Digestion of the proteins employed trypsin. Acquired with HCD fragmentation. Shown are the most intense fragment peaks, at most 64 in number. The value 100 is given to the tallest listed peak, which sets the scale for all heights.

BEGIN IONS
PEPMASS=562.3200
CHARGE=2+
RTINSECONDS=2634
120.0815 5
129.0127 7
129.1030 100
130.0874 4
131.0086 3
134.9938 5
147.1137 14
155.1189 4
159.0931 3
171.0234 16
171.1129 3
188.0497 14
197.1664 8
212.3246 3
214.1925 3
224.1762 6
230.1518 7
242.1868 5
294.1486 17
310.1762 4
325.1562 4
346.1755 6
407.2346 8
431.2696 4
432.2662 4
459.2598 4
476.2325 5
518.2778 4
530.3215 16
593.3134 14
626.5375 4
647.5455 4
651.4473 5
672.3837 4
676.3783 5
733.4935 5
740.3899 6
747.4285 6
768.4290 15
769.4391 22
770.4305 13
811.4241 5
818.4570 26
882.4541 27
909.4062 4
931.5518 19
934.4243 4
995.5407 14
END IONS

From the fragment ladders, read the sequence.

With m/z 562.3200 and charge 2+, the precursor has a neutral mass of 1122.625 Da.

In the y series, reading runs from the C-terminus and begins at water plus a proton (19.018):
y1 147.1137: +128.0959 = K
y2 294.1486: +147.0349 = M(+15.99)
y3 407.2346: +113.0860 = L/I
y4 593.3134: +186.0788 = W
y5 740.3899: +147.0765 = F
y6 811.4241: +71.0342 = A
y7 882.4541: +71.0300 = A
y8 995.5407: +113.0866 = L/I
Remaining mass between the last y ion and MH+: 128.09 = K

It matches KLAAFWLM[Oxidation]K, which is 1122.626 Da by calculation. The steps do not tell L from I, so the letters chosen there are not shown by the ladders.

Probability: 99%
Matched peaks: F immonium at 120.0815 | y1-H2O at 129.1030 | y1-NH3 at 130.0874 | y1 at 147.1137 | W immonium at 159.0931 | a2 at 214.1925 | b2-H2O at 224.1762 | y2-CH4SO at 230.1518 | b2 at 242.1868 | y2 at 294.1486 | y3 at 407.2346 | AAFW internal at 476.2325 | AFWL internal at 518.2778 | p-CH4SO²⁺ at 530.3215 | y4 at 593.3134 | y5 at 740.3899 | y6 at 811.4241 | y7-CH4SO at 818.4570 | y7 at 882.4541 | y8 at 995.5407